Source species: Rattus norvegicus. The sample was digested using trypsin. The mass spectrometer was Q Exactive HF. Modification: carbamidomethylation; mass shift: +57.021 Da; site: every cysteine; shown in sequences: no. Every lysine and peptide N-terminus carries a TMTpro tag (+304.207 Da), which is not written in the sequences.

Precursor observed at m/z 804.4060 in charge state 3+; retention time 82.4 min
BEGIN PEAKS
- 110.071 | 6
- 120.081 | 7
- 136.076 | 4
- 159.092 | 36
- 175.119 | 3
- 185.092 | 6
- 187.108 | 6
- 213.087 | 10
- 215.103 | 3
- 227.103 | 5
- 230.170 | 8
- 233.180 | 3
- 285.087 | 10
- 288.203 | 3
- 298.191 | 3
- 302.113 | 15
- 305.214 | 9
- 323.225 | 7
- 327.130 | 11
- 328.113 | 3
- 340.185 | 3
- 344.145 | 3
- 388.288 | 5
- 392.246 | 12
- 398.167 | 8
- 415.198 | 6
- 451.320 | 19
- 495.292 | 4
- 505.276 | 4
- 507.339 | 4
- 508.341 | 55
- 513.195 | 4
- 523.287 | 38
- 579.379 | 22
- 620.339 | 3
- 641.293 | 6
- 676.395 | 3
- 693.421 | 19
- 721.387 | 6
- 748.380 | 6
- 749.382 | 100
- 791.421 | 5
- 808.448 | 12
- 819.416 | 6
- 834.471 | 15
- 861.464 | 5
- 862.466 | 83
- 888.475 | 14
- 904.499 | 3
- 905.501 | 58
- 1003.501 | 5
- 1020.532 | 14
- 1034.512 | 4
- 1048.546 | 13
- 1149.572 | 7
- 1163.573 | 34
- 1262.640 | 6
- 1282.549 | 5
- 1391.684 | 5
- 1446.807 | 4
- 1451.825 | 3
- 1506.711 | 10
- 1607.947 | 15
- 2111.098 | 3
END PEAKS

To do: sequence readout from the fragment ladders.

Neutral precursor mass: 2410.196 Da, from m/z 804.4060 at charge 3+.

y ions read from the C-terminal end; the starting point is water plus a proton (19.018):
y1 451.320: +432.302 = K(+304.21)
y2 508.341: +57.021 = G
y3 579.379: +71.038 = A
y4 693.421: +114.042 = N
y5 808.448: +115.027 = D
y6 905.501: +97.053 = P
y7 1020.532: +115.031 = D
y8 1149.572: +129.040 = E
Interval from the last y ion to the full peptide (MH+): 1261.63 = residues left unassigned

Reading from the N-terminal end, the b series starts at a proton (1.007):
b1 392.246: +391.239 = S with the terminal +304.21
b2 523.287: +131.041 = M
b3 620.339: +97.052 = P
b4 749.382: +129.043 = E
b5 862.466: +113.084 = L/I
b6 1048.546: +186.080 = W
b7 1163.573: +115.027 = D
b8 1262.640: +99.067 = V
b9 1391.684: +129.044 = E
b10 1506.711: +115.027 = D

For the matched peptide, SMPEIWDVEDPDNAGK, the calculated mass is 2410.197 Da. Note that the steps do not separate L from I.

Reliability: confident, 99%
Marked peaks: immonium W 159.092, int. DP-CO 185.092, int. DV-CO 187.108, int. DP 213.087, int. DV 215.103, int. PE 227.103, int. WD 302.113, intact tag 305.214, int. PDN 327.130, int. DPD 328.113, int. PEI 340.185, int. DVE 344.145, b1 392.246, int. PDNA 398.167, int. IWD 415.198, y1 451.320, a2 495.292, b2-H2O 505.276, y2 508.341, b2 523.287, y3 579.379, b3 620.339, int. PEIWD 641.293, y4-NH3 676.395, y4 693.421, a4 721.387, b4 749.382, y5-NH3 791.421, y5 808.448, a5 834.471, b5 862.466, y6-NH3 888.475, y6 905.501, y7-NH3 1003.501, y7 1020.532, b6 1048.546, y8 1149.572, b7 1163.573, b8 1262.640, b9 1391.684, b10 1506.711